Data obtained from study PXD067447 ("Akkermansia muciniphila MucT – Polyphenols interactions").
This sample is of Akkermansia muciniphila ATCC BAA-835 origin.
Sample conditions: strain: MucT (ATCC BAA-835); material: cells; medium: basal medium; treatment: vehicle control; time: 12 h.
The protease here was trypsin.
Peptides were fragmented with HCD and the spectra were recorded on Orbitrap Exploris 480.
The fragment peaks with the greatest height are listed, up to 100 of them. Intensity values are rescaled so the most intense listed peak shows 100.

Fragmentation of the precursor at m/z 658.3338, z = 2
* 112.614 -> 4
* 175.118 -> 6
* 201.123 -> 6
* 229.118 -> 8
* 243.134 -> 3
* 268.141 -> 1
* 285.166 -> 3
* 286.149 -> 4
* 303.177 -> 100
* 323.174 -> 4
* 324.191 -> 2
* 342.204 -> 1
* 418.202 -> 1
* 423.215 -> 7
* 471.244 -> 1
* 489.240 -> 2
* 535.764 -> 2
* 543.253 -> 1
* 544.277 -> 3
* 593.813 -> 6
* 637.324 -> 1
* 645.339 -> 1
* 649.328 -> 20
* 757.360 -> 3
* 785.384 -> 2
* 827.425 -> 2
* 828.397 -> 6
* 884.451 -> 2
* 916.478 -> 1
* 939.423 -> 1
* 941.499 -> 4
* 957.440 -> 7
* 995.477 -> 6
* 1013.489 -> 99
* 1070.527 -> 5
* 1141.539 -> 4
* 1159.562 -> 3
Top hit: EVIEAERADQR (almost certain)
PTMs: none
Molecular formula: C53H90N18O21
Calculated mass: 1314.6528 Da
Precursor error: +0.2 ppm
Intensity explained: 94%
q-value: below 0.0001
Source protein: 30S ribosomal protein S1 (Amuc_0247, B2UME1)
Protein positions: 166-176
Assignments: 175.118 is y1, 201.123 is a2, 229.118 is b2, 243.134 is IE internal, 285.166 is y2-H2O, 286.149 is y2-NH3, 303.177 is y2, 323.174 is y5++, 324.191 is b3-H2O, 342.204 is b3, 418.202 is y3, 423.215 is y7++, 471.244 is b4, 489.240 is y4, 535.764 is y9-NH3++, 544.277 is y9++, 593.813 is y10++, 645.339 is y5, 649.328 is prec-H2O++, 757.360 is y6-NH3, 827.425 is b7, 828.397 is y7-NH3, 957.440 is y8-NH3, 995.477 is b9-H2O, 1013.489 is b9, 1070.527 is y9-NH3, 1141.539 is b10